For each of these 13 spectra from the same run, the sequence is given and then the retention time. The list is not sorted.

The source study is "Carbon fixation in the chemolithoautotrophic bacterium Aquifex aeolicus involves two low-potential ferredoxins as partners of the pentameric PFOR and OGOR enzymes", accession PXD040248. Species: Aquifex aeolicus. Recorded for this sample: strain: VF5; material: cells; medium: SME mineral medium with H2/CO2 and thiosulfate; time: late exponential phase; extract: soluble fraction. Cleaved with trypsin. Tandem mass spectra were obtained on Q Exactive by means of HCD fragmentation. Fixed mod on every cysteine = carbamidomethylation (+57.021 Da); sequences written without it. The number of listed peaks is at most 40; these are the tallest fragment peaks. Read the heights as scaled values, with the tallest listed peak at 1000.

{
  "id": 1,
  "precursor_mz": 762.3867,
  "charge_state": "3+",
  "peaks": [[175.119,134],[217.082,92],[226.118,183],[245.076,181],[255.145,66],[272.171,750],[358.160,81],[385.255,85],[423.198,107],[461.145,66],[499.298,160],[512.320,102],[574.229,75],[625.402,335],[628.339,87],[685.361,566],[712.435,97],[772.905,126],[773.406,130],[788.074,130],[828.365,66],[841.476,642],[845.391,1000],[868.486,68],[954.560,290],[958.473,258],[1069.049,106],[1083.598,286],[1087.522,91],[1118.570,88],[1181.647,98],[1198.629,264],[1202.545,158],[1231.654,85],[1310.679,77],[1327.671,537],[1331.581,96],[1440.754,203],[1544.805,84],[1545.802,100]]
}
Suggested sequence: RLEIISEIEDEICGENIPR
Certainty: 0.99
Next best: nothing close
Marked peaks:
m/z 175.119: y1
m/z 217.082: internal-SE
m/z 245.076: internal-ED
m/z 255.145: y2-NH3
m/z 272.171: y2
m/z 358.160: internal-IED
m/z 385.255: y3
m/z 423.198: y7^2
m/z 461.145: internal-CGEN
m/z 499.298: y4
m/z 512.320: b4
m/z 625.402: b5
m/z 628.339: y5
m/z 685.361: y6
m/z 712.435: b6
m/z 828.365: y7-NH3
m/z 841.476: b7
m/z 845.391: y7
m/z 954.560: b8
m/z 958.473: y8
m/z 1083.598: b9
m/z 1087.522: y9
m/z 1198.629: b10
m/z 1202.545: y10
m/z 1327.671: b11
m/z 1331.581: y11
m/z 1440.754: b12
Retention time: 137.3 min

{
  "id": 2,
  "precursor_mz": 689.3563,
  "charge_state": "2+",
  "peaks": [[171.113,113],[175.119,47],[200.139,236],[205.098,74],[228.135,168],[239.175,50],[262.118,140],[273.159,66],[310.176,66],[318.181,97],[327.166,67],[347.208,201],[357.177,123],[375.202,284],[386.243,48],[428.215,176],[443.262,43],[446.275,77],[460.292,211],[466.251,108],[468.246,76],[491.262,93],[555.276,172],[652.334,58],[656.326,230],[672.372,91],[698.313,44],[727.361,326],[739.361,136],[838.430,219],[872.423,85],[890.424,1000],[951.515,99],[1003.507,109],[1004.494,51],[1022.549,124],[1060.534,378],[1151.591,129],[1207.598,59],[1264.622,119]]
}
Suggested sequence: LGFGIYATSGTYK
Certainty: 0.99
Next best: nothing close
Marked peaks:
m/z 171.113: b2
m/z 205.098: internal-GF
m/z 262.118: internal-GFG
m/z 310.176: y2
m/z 318.181: b3
m/z 347.208: a4
m/z 375.202: b4
m/z 468.246: y4
m/z 555.276: y5
m/z 656.326: y6
m/z 727.361: y7
m/z 872.423: y8-H2O
m/z 890.424: y8
m/z 1003.507: y9
m/z 1060.534: y10
m/z 1207.598: y11
m/z 1264.622: y12
Retention time: 105.9 min

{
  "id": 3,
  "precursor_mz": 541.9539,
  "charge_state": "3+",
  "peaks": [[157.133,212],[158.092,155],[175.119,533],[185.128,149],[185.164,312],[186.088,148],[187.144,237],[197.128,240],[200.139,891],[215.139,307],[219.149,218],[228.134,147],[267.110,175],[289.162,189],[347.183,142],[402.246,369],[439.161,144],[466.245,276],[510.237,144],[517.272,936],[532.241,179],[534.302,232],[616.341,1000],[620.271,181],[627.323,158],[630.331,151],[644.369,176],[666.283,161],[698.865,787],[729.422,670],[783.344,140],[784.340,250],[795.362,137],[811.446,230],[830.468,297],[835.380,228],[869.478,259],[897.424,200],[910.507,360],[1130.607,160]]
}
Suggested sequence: NIHEGDKTLVDLNR
Certainty: 0.99
Next best: nothing close
Marked peaks:
m/z 158.092: y1-NH3
m/z 175.119: y1
m/z 187.144: internal-TL-CO
m/z 197.128: internal-TL-H2O
m/z 200.139: a2
m/z 215.139: internal-TL
m/z 228.134: b2
m/z 267.110: internal-HE
m/z 289.162: y2
m/z 347.183: b3-H2O
m/z 402.246: y3
m/z 466.245: y12^3
m/z 517.272: y4
m/z 616.341: y5
m/z 630.331: y11^2
m/z 666.283: b6
m/z 698.865: y12^2
m/z 729.422: y6
m/z 830.468: y7
m/z 1130.607: y10
Retention time: 55.2 min

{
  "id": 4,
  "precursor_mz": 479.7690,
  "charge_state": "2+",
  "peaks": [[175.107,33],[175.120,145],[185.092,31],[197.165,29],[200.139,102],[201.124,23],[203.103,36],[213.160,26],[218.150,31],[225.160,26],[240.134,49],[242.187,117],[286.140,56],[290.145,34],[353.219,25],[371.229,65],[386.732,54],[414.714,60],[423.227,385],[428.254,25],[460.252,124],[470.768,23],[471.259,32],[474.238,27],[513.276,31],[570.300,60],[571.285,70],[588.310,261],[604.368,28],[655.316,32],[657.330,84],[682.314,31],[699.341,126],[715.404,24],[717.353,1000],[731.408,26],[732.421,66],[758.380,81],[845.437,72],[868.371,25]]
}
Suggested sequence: LKEQGIDR
Certainty: 0.99
Next best: nothing close
Marked peaks:
m/z 175.120: y1
m/z 225.160: b2-NH3
m/z 242.187: b2
m/z 286.140: internal-GID
m/z 290.145: y2
m/z 353.219: b3-H2O
m/z 371.229: b3
m/z 414.714: y7-NH3^2
m/z 423.227: y7^2
m/z 460.252: y4
m/z 470.768: parent-H2O^2
m/z 471.259: parent-NH3^2
m/z 570.300: y5-H2O
m/z 571.285: y5-NH3
m/z 588.310: y5
m/z 699.341: y6-H2O
m/z 717.353: y6
Retention time: 13.3 min

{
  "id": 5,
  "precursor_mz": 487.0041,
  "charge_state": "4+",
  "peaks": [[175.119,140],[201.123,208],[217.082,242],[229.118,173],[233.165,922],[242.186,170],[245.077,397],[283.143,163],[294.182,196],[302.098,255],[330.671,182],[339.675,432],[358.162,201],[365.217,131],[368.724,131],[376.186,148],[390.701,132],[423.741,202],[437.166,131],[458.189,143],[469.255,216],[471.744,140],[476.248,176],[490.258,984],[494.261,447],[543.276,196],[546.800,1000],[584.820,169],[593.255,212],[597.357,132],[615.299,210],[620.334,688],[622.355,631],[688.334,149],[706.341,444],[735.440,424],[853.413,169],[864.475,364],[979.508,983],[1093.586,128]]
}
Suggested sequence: LKDEGYFIDEIKEAFK
Certainty: 0.99
Next best: nothing close
Marked peaks:
m/z 201.123: internal-ID-CO
m/z 217.082: internal-DE-CO
m/z 229.118: internal-ID
m/z 242.186: b2
m/z 245.077: internal-DE
m/z 294.182: y2
m/z 302.098: internal-DEG
m/z 358.162: internal-IDE
m/z 365.217: y3
m/z 376.186: internal-FID
m/z 423.741: y7-H2O^2
m/z 476.248: y4-H2O
m/z 490.258: y8^2
m/z 494.261: y4
m/z 543.276: b5
m/z 546.800: y9^2
m/z 620.334: y10^2
m/z 622.355: y5
m/z 688.334: b6-H2O
m/z 706.341: b6
m/z 735.440: y6
m/z 853.413: b7
m/z 864.475: y7
m/z 979.508: y8
Retention time: 130.1 min

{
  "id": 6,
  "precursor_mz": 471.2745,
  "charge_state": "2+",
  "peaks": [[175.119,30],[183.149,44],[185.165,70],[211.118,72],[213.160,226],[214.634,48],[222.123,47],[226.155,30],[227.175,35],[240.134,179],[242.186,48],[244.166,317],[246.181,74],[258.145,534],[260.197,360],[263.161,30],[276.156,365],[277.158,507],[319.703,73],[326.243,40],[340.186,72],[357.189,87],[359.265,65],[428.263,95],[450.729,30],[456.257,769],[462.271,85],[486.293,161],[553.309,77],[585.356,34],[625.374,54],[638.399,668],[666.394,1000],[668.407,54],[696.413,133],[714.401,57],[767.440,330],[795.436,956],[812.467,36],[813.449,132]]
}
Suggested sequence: AREVPIEK
Certainty: 0.99
Next best: nothing close
Marked peaks:
m/z 211.118: b2-NH3
m/z 258.145: y2-H2O
m/z 276.156: y2
m/z 277.158: b5^2
m/z 340.186: internal-PIE
m/z 357.189: b3
m/z 428.263: a4
m/z 456.257: b4
m/z 462.271: parent-H2O^2
m/z 486.293: y4
m/z 553.309: b5
m/z 585.356: y5
m/z 638.399: a6
m/z 666.394: b6
m/z 714.401: y6
m/z 767.440: a7
m/z 795.436: b7
Retention time: 15.1 min

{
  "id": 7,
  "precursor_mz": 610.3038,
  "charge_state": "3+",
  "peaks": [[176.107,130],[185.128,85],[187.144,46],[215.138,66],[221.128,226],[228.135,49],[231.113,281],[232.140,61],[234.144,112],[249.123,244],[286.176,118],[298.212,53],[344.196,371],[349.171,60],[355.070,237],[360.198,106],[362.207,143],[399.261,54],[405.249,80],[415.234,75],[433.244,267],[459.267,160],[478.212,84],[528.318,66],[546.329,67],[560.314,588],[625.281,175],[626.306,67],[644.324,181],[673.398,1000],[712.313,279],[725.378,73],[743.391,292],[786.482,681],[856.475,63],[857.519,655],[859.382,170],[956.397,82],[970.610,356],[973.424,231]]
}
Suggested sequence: DKGLTEVINFSFEDSK
Certainty: 0.99
Next best: nothing close
Marked peaks:
m/z 234.144: y2
m/z 349.171: y3
m/z 478.212: y4
m/z 625.281: y5
m/z 644.324: b6
m/z 712.313: y6
m/z 725.378: b7-H2O
m/z 743.391: b7
m/z 856.475: b8
m/z 859.382: y7
m/z 956.397: y8-NH3
m/z 973.424: y8
Probable second peptide in the scan: FTLAILTVQGR (2+), giving y2 232.140, b2 249.123, y3 360.198, b3 362.207, b4 433.244, y4 459.267, b5 546.329, y5 560.314, y6 673.398, y7 786.482, y8 857.519
Retention time: 127.3 min

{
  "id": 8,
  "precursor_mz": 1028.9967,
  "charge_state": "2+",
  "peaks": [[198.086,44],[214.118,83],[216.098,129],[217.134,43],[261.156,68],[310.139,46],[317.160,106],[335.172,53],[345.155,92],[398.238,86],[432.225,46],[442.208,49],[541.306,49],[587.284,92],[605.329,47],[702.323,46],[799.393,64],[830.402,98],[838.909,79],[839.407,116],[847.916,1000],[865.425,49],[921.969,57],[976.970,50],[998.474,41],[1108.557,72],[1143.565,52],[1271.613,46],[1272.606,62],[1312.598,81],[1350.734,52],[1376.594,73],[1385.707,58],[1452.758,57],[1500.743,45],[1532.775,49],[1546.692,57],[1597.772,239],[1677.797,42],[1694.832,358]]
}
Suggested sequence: GGTFPPDLEEAIKDYYNK
Certainty: 0.99
Next best: nothing close
Marked peaks:
m/z 198.086: b3-H2O
m/z 216.098: b3
m/z 261.156: y2
m/z 310.139: internal-PPD
m/z 345.155: b4-H2O
m/z 442.208: b5-H2O
m/z 587.284: y4
m/z 799.393: y13^2
m/z 830.402: y6
m/z 838.909: y14-H2O^2
m/z 839.407: y14-NH3^2
m/z 847.916: y14^2
m/z 1143.565: y9
m/z 1272.606: y10
m/z 1385.707: y11
m/z 1500.743: y12
m/z 1597.772: y13
m/z 1677.797: y14-NH3
m/z 1694.832: y14
Retention time: 131.3 min

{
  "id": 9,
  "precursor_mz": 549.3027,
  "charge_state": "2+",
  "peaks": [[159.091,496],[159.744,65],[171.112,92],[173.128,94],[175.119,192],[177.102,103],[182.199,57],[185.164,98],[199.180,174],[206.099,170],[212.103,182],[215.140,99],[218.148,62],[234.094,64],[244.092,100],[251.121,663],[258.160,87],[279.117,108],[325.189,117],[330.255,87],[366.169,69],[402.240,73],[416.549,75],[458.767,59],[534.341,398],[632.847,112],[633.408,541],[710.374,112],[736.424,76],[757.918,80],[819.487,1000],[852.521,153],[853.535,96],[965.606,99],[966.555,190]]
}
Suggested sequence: MFWVFLVR
Certainty: 0.99
Next best: nothing close
Marked peaks:
m/z 159.091: imm(W)
m/z 175.119: y1
m/z 251.121: a2
m/z 279.117: b2
m/z 534.341: y4
m/z 633.408: y5
m/z 819.487: y6
m/z 966.555: y7
Retention time: 139.4 min

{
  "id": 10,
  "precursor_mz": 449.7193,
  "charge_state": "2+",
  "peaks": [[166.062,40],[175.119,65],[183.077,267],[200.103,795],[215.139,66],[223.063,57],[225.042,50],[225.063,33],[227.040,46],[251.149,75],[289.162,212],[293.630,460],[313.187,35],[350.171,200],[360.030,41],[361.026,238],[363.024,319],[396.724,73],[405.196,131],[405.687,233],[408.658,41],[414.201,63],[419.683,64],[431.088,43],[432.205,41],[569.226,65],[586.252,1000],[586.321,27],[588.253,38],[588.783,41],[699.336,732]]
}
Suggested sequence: AQIHCGGR
Certainty: 0.99
Next best: nothing close
Marked peaks:
m/z 175.119: y1
m/z 183.077: b2-NH3
m/z 200.103: b2
m/z 251.149: internal-IH
m/z 289.162: y3
m/z 293.630: y5^2
m/z 313.187: b3
m/z 350.171: y6^2
m/z 405.687: y7-NH3^2
m/z 414.201: y7^2
m/z 569.226: y5-NH3
m/z 586.252: y5
m/z 699.336: y6
Retention time: 9.5 min

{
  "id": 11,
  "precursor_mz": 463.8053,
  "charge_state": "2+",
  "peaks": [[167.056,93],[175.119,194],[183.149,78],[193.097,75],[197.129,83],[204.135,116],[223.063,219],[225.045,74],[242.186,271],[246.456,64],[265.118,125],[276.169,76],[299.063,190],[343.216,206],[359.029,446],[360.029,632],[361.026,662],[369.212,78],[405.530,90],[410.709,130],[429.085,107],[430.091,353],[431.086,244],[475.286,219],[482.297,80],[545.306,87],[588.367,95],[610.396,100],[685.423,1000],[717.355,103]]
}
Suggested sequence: LKPLGTLKG
Certainty: 0.99
Next best: nothing close
Marked peaks:
m/z 204.135: y2
m/z 242.186: b2
m/z 343.216: y7^2
m/z 369.212: internal-PLGT
m/z 475.286: y5
m/z 482.297: internal-PLGTL
m/z 588.367: y6
m/z 610.396: b6
m/z 685.423: y7
Retention time: 40.7 min

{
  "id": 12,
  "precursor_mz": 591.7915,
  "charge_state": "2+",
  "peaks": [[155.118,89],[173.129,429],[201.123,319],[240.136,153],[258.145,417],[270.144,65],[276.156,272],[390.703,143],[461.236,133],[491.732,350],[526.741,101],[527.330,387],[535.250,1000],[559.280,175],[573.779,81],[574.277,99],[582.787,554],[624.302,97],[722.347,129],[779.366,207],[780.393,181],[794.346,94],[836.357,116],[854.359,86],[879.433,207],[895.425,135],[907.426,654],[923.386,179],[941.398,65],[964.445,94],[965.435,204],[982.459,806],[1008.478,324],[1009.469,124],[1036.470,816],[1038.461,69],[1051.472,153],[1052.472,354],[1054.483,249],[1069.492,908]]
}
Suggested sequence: LSSDRYGQEK
Certainty: 0.99
Next best: nothing close
Marked peaks:
m/z 173.129: a2
m/z 201.123: b2
m/z 258.145: y2-H2O
m/z 270.144: b3-H2O
m/z 276.156: y2
m/z 390.703: y6^2
m/z 461.236: y4
m/z 491.732: y8^2
m/z 526.741: y9-NH3^2
m/z 535.250: y9^2
m/z 559.280: b5
m/z 582.787: parent-H2O^2
m/z 624.302: y5
m/z 722.347: b6
m/z 779.366: b7
m/z 780.393: y6
m/z 879.433: a8
m/z 895.425: y7
m/z 907.426: b8
m/z 964.445: y8-H2O
m/z 965.435: y8-NH3
m/z 982.459: y8
m/z 1008.478: a9
m/z 1036.470: b9
m/z 1051.472: y9-H2O
m/z 1052.472: y9-NH3
m/z 1069.492: y9
Retention time: 12.2 min

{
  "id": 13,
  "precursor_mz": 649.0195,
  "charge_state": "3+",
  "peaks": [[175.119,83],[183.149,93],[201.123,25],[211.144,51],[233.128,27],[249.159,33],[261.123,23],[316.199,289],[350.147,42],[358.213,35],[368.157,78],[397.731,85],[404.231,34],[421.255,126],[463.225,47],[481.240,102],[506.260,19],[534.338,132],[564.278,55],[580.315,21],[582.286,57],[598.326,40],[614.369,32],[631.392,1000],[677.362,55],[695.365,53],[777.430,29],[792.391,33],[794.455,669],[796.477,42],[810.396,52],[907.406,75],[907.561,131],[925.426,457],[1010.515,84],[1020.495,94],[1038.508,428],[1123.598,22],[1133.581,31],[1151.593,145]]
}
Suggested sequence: ETHLTLDDLIYPIFVR
Certainty: 0.99
Next best: nothing close
Marked peaks:
m/z 175.119: y1
m/z 183.149: internal-PI-CO
m/z 211.144: internal-PI
m/z 233.128: internal-YP-CO
m/z 261.123: internal-YP
m/z 316.199: y5^2
m/z 350.147: b3-H2O
m/z 358.213: internal-PIF
m/z 368.157: b3
m/z 397.731: y6^2
m/z 404.231: y3-NH3
m/z 421.255: y3
m/z 481.240: b4
m/z 534.338: y4
m/z 564.278: b5-H2O
m/z 582.286: b5
m/z 614.369: y5-NH3
m/z 631.392: y5
m/z 677.362: b6-H2O
m/z 695.365: b6
m/z 777.430: y6-NH3
m/z 792.391: b7-H2O
m/z 794.455: y6
m/z 810.396: b7
m/z 907.406: b8-H2O
m/z 925.426: b8
m/z 1010.515: a9
m/z 1020.495: b9-H2O
m/z 1038.508: b9
m/z 1123.598: a10
m/z 1133.581: b10-H2O
m/z 1151.593: b10
Retention time: 140.7 min